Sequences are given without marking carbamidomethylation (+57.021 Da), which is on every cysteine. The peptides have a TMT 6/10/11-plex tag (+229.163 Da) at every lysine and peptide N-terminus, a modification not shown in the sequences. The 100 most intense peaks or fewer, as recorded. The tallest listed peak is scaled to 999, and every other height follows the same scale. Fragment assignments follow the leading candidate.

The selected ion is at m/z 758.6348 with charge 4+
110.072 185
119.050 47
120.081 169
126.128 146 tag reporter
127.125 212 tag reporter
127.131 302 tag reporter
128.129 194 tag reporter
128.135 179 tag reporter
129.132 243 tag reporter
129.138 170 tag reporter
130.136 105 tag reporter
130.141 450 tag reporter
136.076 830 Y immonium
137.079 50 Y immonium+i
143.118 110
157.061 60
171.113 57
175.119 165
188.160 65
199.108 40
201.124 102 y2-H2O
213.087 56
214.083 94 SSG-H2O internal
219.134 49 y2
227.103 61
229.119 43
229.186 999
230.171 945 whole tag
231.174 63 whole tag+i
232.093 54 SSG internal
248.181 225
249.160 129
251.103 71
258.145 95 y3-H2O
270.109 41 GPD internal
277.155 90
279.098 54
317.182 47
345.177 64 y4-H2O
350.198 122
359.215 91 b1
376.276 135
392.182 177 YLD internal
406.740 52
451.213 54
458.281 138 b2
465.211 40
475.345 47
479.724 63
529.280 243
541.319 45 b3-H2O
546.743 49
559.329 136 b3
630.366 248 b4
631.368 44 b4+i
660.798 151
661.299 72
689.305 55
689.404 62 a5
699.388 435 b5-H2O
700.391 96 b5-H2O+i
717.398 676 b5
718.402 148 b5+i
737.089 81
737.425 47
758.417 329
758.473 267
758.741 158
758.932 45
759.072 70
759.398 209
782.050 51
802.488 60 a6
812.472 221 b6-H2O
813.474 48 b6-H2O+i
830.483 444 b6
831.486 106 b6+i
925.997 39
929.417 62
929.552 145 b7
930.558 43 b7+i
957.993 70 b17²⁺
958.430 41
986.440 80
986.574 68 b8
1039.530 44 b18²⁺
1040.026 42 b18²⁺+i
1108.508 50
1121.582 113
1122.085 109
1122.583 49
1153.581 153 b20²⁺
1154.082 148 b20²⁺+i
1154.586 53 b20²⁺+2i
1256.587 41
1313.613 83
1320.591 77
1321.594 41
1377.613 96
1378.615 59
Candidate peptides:
* EVTASLVGPDAGREM[Oxidation]GVYLDYISSGLS (prob. 99%)
Mods: oxidation on M15
Monoisotopic mass: 3030.5059 Da
Precursor mass error: +1.4 ppm
Explained intensity: 58%
Backbone bonds with an ion: 12 of 26
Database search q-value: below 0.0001
Protein: Allophycocyanin beta chain (apcB, P06113)
Protein's organism: Synechococcus sp.
Measured neutral mass: 3030.510 Da
Order taken from the database: P9-V17, L19-D20, Y21-G25, L26-S27

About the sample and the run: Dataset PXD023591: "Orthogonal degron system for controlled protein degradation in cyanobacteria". This sample is of Synechococcus elongatus PCC 7942 = FACHB-805 origin. Sample details: strain: PCC 7942; method: TMT labelling, nanoLC-MS/MS Q Exactive HF-X, HCD DDA; mixed conditions: uninduced, 2 h induced, 4 h induced degron system (3 replicates each). The enzyme used for digestion was trypsin.